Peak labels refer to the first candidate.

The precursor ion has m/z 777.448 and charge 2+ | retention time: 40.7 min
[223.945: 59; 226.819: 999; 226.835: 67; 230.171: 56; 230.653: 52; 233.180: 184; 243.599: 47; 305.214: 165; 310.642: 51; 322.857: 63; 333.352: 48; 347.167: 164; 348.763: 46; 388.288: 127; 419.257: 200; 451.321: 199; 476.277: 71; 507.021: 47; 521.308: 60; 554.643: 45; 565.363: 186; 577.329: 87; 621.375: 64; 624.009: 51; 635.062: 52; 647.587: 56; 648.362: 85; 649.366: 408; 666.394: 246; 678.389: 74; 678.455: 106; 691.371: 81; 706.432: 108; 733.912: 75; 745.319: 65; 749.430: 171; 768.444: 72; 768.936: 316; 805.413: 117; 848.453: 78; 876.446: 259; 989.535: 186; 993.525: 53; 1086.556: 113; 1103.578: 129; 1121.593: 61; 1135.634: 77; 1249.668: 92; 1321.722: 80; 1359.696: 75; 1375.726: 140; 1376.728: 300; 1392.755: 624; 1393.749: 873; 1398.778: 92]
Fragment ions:
451.321: y1
565.363: y2
678.455: y3
1135.634: y8
419.257: b1
476.277: b2
577.329: b3
691.371: b4
805.413: b5
876.446: b6
989.535: b7
1103.578: b8
1086.556: b8-NH3
848.453: a6
768.444: precursor-H2O++
768.936: precursor-NH3++
305.214: intact tag
Top hit: (+304.21)-NGTNNALNK(+304.21)
How sure: near certain, 99%
Modifications: a TMTpro tag on the N-terminus and a TMTpro tag on K9
Chemical formula: C53[13C]14H114N16[15N]4O21
Calculated monoisotopic mass: 1552.8818 Da
Intensity explained: 29%
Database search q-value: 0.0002
Protein match: Uncharacterized protein (Bd3062, Q6MIT6)
Organism: Bdellovibrio bacteriovorus
Order not fixed by the main ion series: none

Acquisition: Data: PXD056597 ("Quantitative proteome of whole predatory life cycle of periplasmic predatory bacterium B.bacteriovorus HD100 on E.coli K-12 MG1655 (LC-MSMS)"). Species of origin: Bdellovibrio bacteriovorus HD100. Experimental condition: strain: HD100 and K-12 MG1655; material: cell pellet; genotype: wild type; medium: Ca/HEPES buffer. The digesting enzyme was trypsin. The experiment used Orbitrap Fusion Lumos as its mass spectrometer.